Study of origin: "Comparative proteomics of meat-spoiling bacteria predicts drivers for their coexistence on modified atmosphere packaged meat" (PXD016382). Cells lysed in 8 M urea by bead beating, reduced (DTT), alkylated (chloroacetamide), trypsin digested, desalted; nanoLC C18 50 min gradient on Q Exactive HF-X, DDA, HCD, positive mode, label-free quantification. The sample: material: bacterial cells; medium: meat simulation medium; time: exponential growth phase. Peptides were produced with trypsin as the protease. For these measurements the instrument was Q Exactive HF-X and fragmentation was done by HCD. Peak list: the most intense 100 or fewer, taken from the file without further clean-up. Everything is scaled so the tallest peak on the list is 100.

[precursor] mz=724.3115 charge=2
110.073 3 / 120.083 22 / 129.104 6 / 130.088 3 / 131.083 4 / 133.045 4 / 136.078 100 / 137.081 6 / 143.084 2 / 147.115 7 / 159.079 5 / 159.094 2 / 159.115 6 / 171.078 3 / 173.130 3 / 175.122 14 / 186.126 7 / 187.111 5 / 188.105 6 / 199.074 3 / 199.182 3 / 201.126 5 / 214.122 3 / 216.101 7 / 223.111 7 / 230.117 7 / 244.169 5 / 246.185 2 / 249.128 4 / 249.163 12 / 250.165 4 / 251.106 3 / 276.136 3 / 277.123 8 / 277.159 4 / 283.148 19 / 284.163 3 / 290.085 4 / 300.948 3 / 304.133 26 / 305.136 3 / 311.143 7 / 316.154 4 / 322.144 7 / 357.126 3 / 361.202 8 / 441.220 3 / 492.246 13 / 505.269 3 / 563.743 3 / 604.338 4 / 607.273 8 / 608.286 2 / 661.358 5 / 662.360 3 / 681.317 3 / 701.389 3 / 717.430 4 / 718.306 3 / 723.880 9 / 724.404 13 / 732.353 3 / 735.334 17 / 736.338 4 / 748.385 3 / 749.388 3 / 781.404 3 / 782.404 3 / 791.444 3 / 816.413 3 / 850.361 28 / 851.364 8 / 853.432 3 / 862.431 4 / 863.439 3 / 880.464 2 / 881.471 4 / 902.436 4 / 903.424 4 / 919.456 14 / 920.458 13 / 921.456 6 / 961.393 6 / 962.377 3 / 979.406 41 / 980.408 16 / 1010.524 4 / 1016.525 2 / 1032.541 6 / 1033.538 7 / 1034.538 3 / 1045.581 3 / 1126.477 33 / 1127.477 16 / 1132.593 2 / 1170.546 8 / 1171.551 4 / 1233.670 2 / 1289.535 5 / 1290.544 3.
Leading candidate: ASYFEDQDMWR, 99%
Mods: none; Mass error: +14.5 ppm; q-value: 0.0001
Fragment ions: 120.083 [immonium F], 131.083 [a2+], 136.078 [immonium Y], 137.081 [immonium Y isotope], 159.079 [b2+], 159.094 [immonium W], 175.122 [y1+], 223.111 [int SY-CO], 249.128 [int FE-CO], 251.106 [int SY], 277.123 [int FE], 283.148 [int YF-CO], 304.133 [b3-H2O+], 305.136 [b3-H2O+ isotope], 311.143 [int YF], 322.144 [b3+], 361.202 [y2+], 492.246 [y3+], 563.743 [y8++], 607.273 [y4+], 718.306 [y5-NH3+], 735.334 [y5+], 736.338 [y5+ isotope], 850.361 [y6+], 851.364 [y6+ isotope], 961.393 [y7-H2O+], 962.377 [y7-NH3+], 979.406 [y7+], 980.408 [y7+ isotope], 1126.477 [y8+], 1127.477 [y8+ isotope], 1289.535 [y9+], 1290.544 [y9+ isotope]